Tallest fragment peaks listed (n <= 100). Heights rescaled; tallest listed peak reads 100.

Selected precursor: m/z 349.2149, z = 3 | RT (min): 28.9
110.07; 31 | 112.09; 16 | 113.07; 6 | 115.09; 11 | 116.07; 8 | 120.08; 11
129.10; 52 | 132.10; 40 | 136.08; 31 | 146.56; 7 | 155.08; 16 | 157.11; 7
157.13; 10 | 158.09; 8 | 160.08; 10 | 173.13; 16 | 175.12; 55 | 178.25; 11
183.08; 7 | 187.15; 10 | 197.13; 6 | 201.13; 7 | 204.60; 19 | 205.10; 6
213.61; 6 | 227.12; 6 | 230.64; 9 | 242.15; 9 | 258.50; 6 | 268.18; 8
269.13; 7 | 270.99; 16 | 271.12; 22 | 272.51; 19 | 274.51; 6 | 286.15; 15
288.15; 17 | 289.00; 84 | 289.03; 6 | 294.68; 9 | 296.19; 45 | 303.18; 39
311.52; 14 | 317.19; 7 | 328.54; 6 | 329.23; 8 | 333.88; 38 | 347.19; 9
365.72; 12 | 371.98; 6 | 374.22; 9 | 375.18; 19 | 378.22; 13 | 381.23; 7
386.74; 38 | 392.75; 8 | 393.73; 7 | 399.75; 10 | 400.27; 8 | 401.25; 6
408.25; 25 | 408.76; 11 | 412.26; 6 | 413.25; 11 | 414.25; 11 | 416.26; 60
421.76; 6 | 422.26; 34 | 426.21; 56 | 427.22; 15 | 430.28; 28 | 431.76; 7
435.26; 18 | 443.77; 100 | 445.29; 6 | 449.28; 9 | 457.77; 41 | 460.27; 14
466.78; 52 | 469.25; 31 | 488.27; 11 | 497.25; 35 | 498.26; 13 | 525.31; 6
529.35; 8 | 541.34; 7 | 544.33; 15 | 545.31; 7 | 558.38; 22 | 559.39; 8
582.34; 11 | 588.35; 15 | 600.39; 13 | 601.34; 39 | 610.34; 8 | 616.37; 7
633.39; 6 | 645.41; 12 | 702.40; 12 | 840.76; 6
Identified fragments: b8^2+ 457.77; y1 132.10; b6^2+ 386.74; b7^2+ 422.26; y4 430.28; y5 558.38; b2-NH3 271.12; b3 375.18; b2 288.15; immonium R-NH3 112.09; a4 460.27; b6-NH3^2+ 378.22; y4-NH3 413.25; b4 488.27; a3 347.19; y8-NH3^2+ 449.28; y5-NH3 541.34; b5 616.37
Leading candidate: MRSLKRAAL (confidence 99%)
Error: +0.2 ppm
Cleavages seen: 7 of 8
Source protein: tRNA (guanine(37)-N(1))-methyltransferase (TRMT5, Q32P41)
Position in protein: 110-118
Organism: Homo sapiens
Residues the ladder does not order: M1-R2

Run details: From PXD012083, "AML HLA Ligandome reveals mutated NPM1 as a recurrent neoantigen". Sample: Homo sapiens. Take into account that no protease digestion was applied to these peptides. Ions fragmented via HCD.